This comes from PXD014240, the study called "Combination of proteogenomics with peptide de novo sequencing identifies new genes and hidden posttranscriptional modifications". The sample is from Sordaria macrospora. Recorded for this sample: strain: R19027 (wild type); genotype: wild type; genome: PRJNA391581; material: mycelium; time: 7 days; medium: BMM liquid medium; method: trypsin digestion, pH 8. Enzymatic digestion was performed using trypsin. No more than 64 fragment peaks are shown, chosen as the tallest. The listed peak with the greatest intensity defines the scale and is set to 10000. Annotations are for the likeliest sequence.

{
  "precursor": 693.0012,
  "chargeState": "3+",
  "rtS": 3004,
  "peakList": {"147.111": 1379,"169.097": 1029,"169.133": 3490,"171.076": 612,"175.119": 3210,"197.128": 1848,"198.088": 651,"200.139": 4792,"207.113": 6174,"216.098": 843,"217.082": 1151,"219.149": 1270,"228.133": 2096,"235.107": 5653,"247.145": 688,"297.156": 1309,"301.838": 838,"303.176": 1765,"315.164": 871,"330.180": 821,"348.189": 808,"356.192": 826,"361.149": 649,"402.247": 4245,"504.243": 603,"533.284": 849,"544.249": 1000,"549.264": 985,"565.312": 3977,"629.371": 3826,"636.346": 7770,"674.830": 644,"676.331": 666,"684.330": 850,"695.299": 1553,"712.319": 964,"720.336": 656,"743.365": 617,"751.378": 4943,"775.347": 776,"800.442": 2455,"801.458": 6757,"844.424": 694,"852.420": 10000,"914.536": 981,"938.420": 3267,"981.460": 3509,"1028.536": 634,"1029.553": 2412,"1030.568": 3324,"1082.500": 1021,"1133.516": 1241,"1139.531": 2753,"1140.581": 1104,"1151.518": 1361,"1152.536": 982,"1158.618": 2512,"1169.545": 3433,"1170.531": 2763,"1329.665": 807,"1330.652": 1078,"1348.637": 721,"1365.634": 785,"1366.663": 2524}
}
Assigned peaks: y(1) +R at 175.119; y(2) +Q at 303.176; y(3) +V at 402.247; y(4) +Y at 565.312; y(5) +A at 636.346; y(6) +D at 751.378; y(7) +T at 852.420; y(8) +E at 981.460; y(9) +T at 1082.500; y(10) +S at 1169.545; b(2) +AY at 235.107; b(5) +VNT at 549.264; b(6) +Y at 712.319; y(10)-H2O at 1151.518; y(10)-NH3 at 1152.536; y(12)-NH3 at 1348.637; y(12)-NH3++ at 674.830; b(6)-NH3 at 695.299; a(2) at 207.113; a(6) at 684.330; internal-PV-CO at 169.133; internal-PV at 197.128; internal-NT-H2O at 198.088; internal-VQ-CO at 200.139; internal-NT at 216.098; internal-TD at 217.082; internal-VQ at 228.133; internal-VNT-H2O at 297.156; internal-VNT at 315.164
Suggested sequence: AYVNTYPVSTETDAYVQR, 99%
Molecular formula: C92H137N23O32; Monoisotopic mass: 2075.9800 Da; Matched intensity: 60%; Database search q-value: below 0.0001; Protein match: Amidase domain-containing protein (SMACR_06652, A0A8S8ZT50); Protein positions: 86-103; Neutral mass: 2075.982 Da; Order not fixed by the main ion series: A1-Y2, V3-T5, P7-V8